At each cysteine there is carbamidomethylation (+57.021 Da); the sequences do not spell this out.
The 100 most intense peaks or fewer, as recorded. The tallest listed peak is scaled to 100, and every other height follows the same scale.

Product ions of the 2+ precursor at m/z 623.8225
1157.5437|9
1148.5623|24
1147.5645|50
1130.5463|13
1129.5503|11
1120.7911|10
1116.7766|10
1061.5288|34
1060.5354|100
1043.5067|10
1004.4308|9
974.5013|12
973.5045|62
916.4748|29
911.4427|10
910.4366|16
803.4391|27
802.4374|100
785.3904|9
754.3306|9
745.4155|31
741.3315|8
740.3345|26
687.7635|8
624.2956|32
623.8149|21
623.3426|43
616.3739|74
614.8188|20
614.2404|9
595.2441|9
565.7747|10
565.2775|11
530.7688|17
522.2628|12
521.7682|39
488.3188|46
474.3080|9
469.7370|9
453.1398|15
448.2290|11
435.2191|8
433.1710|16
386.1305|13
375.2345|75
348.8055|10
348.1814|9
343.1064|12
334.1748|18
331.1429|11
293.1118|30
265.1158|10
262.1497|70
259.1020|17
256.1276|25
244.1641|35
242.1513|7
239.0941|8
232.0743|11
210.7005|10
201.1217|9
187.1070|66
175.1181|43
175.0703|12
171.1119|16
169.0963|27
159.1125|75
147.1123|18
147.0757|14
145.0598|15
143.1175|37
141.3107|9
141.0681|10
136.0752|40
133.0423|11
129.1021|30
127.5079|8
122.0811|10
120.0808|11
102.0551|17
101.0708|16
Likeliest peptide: VSSGNGEQILSR
Probability correct: 99%
Modifications: none; Chemical formula: C50H87N17O20; Theoretical neutral mass: 1245.6313 Da; Share of listed intensity explained: 62%
Ions assigned:
- Imm-Q, 101.0708
- Imm-E, 102.0551
- internal SG, 145.0598
- internal SS-CO, 147.0757
- a2, 159.1125
- b2-H2O, 169.0963
- internal SS, 175.0703
- y1, 175.1181
- b2, 187.1070
- internal LS, 201.1217
- b3-H2O, 256.1276
- internal SGN, 259.1020
- y2, 262.1497
- y3, 375.2345
- y4, 488.3188
- y10-H2O^2+, 521.7682
- y10-NH3^2+, 522.2628
- y10^2+, 530.7688
- y11-H2O^2+, 565.2775
- y11-H2O^2+ 13C, 565.7747
- b7-NH3, 614.2404
- p-H2O^2+, 614.8188
- y5, 616.3739
- y6, 745.4155
- y7, 802.4374
- y7 13C, 803.4391
- y8, 916.4748
- y9, 973.5045
- y9 13C, 974.5013
- y10-NH3, 1043.5067
- y10, 1060.5354
- y11-H2O, 1129.5503
- y11-NH3, 1130.5463
- y11, 1147.5645
- y11 13C, 1148.5623

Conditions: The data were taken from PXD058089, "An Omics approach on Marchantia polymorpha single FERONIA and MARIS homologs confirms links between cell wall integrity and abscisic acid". This sample is of Marchantia polymorpha origin. Recorded for this sample: run type: fraction series; material: thallus with rhizoids; pooled conditions: Tak-1, Tak-2, Mpfer-1, Mpmri-1; extract: strong cation exchange fractionation; fraction: SCX fraction 6. enzyme=trypsin. For these measurements the instrument was Q Exactive Plus and fragmentation was done by HCD.